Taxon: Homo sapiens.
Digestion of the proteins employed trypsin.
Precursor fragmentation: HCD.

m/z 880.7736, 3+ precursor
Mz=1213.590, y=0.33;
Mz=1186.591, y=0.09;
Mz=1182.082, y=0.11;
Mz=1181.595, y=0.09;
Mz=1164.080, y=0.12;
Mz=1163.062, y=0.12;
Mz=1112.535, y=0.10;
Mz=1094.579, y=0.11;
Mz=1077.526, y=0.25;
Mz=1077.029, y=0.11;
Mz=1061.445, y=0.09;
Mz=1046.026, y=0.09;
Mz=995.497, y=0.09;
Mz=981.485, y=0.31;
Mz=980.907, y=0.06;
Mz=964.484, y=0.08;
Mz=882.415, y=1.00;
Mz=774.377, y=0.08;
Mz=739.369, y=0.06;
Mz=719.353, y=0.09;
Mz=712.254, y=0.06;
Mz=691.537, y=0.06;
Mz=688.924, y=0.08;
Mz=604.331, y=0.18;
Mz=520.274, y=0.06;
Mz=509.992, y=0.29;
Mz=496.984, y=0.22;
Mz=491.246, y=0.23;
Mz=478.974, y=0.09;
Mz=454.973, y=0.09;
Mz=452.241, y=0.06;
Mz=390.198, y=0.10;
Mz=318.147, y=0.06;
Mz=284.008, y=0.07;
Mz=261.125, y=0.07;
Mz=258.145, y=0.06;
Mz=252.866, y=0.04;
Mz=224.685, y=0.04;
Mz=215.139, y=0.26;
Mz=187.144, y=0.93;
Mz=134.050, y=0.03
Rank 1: TITTAYYRGAM(ox)GIMLVYDITNEK
Probability correct: 50%
Other candidates: TITTAYYRGAMGIM(ox)LVYDITNEK [45%]
The peaks do not settle the modification site.
Fragment annotation for the leading candidate: y7 at 882.415, a2 at 187.144, y21²⁺ at 1213.590, y8 at 981.485, b2 at 215.139, y9-NH3 at 1077.526, y4 at 491.246, y5 at 604.331, y20²⁺ at 1163.062, y18²⁺ at 1077.029, y9 at 1094.579, y3 at 390.198, y19²⁺ at 1112.535, y6 at 719.353, y17²⁺ at 995.497, y21-CH4SO²⁺ at 1181.595, y2-H2O at 258.145, int(M(ox)GI) at 318.147